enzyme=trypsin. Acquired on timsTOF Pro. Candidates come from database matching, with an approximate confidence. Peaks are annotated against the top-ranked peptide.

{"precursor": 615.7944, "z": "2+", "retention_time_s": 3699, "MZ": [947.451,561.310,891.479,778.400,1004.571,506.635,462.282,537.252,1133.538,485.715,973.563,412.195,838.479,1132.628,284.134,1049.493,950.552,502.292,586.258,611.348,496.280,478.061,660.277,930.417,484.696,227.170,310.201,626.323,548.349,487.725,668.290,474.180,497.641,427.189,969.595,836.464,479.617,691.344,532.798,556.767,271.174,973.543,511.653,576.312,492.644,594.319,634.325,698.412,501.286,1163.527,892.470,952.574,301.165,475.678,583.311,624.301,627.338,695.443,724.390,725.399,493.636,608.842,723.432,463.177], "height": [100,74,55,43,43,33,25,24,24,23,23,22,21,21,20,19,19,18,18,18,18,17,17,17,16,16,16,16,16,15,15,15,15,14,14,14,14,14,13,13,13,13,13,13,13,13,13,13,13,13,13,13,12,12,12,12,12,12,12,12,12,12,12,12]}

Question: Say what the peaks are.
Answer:
m/z 561.31: y4
m/z 947.45: y7
m/z 1133.54: y8
m/z 412.20: b3
m/z 271.17: y2-NH3
m/z 930.42: y7-NH3

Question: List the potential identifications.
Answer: PWQEELC[Carbamidomethyl]LR (confidence 0.95)

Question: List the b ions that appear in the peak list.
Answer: b3.

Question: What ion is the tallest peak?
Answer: Peak at m/z 947.451, assigned y7: the last 7 residues (QEELCLR), charge 1+.

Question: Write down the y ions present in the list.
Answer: y4, y7 and y8.

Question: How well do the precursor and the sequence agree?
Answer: Theoretical m/z 615.8004; mass error -9.8 ppm.